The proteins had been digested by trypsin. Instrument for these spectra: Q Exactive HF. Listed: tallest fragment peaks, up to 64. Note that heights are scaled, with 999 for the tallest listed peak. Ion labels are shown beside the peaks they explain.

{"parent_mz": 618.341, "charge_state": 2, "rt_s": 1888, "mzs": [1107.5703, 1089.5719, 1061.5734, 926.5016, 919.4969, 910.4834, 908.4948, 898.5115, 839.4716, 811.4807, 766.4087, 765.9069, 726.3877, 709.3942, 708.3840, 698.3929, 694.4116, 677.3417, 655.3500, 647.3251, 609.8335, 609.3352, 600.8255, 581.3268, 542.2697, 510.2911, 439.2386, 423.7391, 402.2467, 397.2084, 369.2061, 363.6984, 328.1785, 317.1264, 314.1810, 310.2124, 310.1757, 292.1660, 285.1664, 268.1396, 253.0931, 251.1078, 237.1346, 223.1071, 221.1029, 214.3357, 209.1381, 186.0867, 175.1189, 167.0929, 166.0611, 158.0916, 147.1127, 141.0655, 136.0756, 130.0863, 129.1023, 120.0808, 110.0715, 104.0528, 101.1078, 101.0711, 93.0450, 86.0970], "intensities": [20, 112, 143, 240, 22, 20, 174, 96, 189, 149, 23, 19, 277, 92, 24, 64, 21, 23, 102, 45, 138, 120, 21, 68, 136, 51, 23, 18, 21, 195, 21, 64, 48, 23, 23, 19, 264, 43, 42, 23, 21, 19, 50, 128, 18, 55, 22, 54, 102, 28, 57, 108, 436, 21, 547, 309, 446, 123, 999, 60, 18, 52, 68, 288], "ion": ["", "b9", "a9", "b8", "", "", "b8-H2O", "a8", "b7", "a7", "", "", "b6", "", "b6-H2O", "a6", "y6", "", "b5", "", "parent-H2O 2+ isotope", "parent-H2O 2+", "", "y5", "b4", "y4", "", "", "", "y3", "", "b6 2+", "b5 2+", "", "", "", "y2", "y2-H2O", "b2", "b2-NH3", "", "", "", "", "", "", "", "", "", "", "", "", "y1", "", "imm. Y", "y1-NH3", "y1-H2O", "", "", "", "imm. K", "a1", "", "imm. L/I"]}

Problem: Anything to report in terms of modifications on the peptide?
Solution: No reportable modification.

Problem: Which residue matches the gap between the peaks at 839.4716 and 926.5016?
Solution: The spacing comes out at 87.0300. That corresponds to serine (S), residue mass 87.0320.

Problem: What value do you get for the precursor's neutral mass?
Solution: Neutral mass: 1234.667 Da; formula: (m/z − 1.00728) × 2.

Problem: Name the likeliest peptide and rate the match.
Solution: QRQEIALSYK
Chance of being right: 99%

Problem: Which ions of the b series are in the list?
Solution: b2, b4, b5, b6, b7, b8 and b9.

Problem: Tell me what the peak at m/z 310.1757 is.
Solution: You are looking at y2 at m/z 310.1757, which corresponds to the last 2 residues (YK), charge 1+.

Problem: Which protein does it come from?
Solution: Annexin (DPMN_098065, A0A9D4R6A9), residues 58 to 67; the same sequence is also encoded elsewhere (other genes: 1).

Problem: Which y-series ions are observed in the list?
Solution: y1, y2, y3, y4, y5 and y6.